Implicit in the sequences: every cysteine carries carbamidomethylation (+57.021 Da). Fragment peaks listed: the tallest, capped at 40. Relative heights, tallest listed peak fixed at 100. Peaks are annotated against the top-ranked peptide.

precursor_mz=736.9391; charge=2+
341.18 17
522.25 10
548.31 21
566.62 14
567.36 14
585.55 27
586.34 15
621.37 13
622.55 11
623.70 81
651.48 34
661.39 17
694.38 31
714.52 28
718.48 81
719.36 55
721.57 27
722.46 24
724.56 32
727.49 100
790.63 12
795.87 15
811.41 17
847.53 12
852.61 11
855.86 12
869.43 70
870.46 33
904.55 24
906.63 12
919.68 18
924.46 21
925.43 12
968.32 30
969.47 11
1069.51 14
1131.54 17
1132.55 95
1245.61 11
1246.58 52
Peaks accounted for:
- y4, 522.25
- y5, 621.37
- y7, 847.53
- y8, 904.55
- y10, 1132.55
- y11, 1246.58
- y11^2, 623.70
- b3, 341.18
- b8, 852.61
- p-H2O^2, 727.49
Best candidate: IINPMGLLVEELK[Label:2H(4)], almost certain
Modified residues: a SILAC label on K13; Formula: C67H113[2H]4N15O19S; Calculated mass: 1471.8622 Da; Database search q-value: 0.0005; Organism: Homo sapiens; Observed mass: 1471.864 Da

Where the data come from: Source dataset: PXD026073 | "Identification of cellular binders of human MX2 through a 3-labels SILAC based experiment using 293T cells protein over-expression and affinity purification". This sample is of Homo sapiens origin. The sample: strain: 293T; material: cell lysate; extract: streptavidin affinity purification. Digestion was done with trypsin. The measurements were made on LTQ Orbitrap Velos. Fragment masses are of low resolution, good to about 0.5 m/z.